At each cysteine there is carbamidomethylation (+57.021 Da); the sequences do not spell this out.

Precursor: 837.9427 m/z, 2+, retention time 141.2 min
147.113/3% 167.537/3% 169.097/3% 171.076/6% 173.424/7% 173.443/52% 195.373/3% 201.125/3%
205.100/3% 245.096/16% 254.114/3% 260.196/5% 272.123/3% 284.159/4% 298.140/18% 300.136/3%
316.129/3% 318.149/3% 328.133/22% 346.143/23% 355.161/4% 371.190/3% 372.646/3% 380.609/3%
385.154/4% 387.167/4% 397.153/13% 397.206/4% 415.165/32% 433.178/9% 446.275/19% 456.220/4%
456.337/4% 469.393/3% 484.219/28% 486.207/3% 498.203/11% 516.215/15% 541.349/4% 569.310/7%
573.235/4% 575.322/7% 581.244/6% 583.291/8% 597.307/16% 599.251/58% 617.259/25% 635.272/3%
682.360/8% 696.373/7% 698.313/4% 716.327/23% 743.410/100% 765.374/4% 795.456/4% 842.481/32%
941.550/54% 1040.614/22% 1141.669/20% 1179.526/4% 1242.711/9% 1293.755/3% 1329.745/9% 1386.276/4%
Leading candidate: (+42.01)-AMTSTTVVVPAEWIK
Confidence: very strong
Next best: nothing close
Calculated mass: 1673.8698 Da
Precursor error: +0.6 ppm
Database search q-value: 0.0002
Precursor neutral mass: 1673.871 Da
Order not shown by the fragments: A1-M2, P10-A11
Peak assignments:
147.113/3% [y1] 167.537/3% [n/a] 169.097/3% [PA internal] 171.076/6% [n/a] 173.424/7% [n/a] 173.443/52% [n/a] 195.373/3% [n/a] 201.125/3% [TV internal]
205.100/3% [n/a] 245.096/16% [b2] 254.114/3% [n/a] 260.196/5% [y2] 272.123/3% [n/a] 284.159/4% [n/a] 298.140/18% [PAE internal] 300.136/3% [n/a]
316.129/3% [EW internal] 318.149/3% [a3] 328.133/22% [b3-H2O] 346.143/23% [b3] 355.161/4% [n/a] 371.190/3% [n/a] 372.646/3% [n/a] 380.609/3% [n/a]
385.154/4% [n/a] 387.167/4% [AEW internal] 397.153/13% [n/a] 397.206/4% [VPAE internal] 415.165/32% [b4-H2O] 433.178/9% [b4] 446.275/19% [y3] 456.220/4% [n/a]
456.337/4% [n/a] 469.393/3% [n/a] 484.219/28% [PAEW internal] 486.207/3% [n/a] 498.203/11% [n/a] 516.215/15% [b5-H2O] 541.349/4% [n/a] 569.310/7% [n/a]
573.235/4% [n/a] 575.322/7% [y4] 581.244/6% [n/a] 583.291/8% [n/a] 597.307/16% [PAEWI internal] 599.251/58% [n/a] 617.259/25% [b6-H2O] 635.272/3% [b6]
682.360/8% [n/a] 696.373/7% [n/a] 698.313/4% [n/a] 716.327/23% [b7-H2O] 743.410/100% [y6] 765.374/4% [n/a] 795.456/4% [n/a] 842.481/32% [y7]
941.550/54% [y8] 1040.614/22% [y9] 1141.669/20% [y10] 1179.526/4% [n/a] 1242.711/9% [y11] 1293.755/3% [n/a] 1329.745/9% [y12] 1386.276/4% [n/a]

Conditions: Material from Mus musculus was analysed. Sample details: material: testis lysate; treatment: SLX/SLXL1 antibody immunoprecipitation. The proteins underwent trypsin digestion. Fragmentation = HCD.